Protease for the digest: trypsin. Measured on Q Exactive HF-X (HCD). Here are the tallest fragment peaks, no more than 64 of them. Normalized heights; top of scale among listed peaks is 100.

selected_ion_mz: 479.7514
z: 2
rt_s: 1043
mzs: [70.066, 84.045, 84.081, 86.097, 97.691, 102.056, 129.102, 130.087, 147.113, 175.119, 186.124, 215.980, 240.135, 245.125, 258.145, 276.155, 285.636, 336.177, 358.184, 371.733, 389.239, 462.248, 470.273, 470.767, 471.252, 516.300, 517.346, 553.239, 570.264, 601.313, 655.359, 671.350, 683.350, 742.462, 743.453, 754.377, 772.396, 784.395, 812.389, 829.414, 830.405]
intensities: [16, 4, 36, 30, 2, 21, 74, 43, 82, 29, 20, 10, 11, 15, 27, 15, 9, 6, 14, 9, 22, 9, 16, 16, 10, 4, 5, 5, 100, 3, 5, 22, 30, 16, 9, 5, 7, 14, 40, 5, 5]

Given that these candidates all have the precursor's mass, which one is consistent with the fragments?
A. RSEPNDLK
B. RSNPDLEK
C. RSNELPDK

RSNPDLEK, labeled B. Matched b and y ions per candidate: 3 for A, 9 for B and 4 for C.

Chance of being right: 95%
Annotation: b5 = 570.264, y1 = 147.113, y1-18 = 129.102, y1-17 = 130.087, b7 = 812.389, imm(K-17) = 84.081, b6 = 683.350, imm(L/I) = 86.097, y2-18 = 258.145, y3 = 389.239, imm(E) = 102.056, imm(P) = 70.066, y2 = 276.155, b3 = 358.184, a7 = 784.395, b5(2+) = 285.636, b5-17 = 553.239, imm(E-18) = 84.045, y5 = 601.313